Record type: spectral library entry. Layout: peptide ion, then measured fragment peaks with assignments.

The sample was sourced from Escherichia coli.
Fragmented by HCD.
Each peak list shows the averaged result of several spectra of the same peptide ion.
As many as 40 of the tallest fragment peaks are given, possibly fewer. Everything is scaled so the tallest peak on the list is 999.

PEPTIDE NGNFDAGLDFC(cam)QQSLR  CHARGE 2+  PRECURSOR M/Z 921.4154
1223.586	999 y10
938.453	829 y7
1053.478	819 y8
175.119	780 y1
1294.624	636 y11
1410.652	473 y12 isotope
1409.652	441 y12
791.384	397 y6
210.026	393
286.115	376 b3
1166.567	358 y9
129.103	353
136.076	346
172.072	332 b2
786.412	302
375.237	271 y3
147.113	250
1036.459	244 y8-NH3
1557.726	229 y13 isotope
1317.635	214
631.355	213 y5
1231.612	207
269.088	200 b3-NH3
503.295	200 y4
1328.697	197
197.129	195
215.140	188
235.108	170
1074.537	167
1556.717	165 y13
159.092	165
288.203	161 y2
961.456	156
433.185	156 b4
169.134	147
130.087	145
913.940	144
201.124	144 internal SL
1204.647	143
1388.676	141
Confidence: near certain

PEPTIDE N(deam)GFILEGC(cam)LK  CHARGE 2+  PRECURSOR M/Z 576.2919
120.081	999 immonium F
86.097	477 immonium L/I
719.376	396 y6
320.124	242 b3
292.129	197 a3
477.249	164 y4
606.291	162 y5
124.537	145
832.460	144 y7
124.557	134
233.165	131
124.528	125
275.102	106
136.076	97
124.546	90
200.103	87
301.776	82
84.045	82 immonium E-H2O
182.081	80
110.072	77
124.516	76
147.113	73 y1
101.071	69
405.213	69 a4
199.180	63
293.113	62
124.565	61
260.197	58 y2
124.506	54
201.124	50
129.102	49 y1-H2O
104.053	47
173.129	44
274.119	44 internal C(cam)L
165.055	43
433.209	41 b4
173.055	41 b2
498.154	40
84.081	39 immonium K-NH3
124.576	38
Confidence: near certain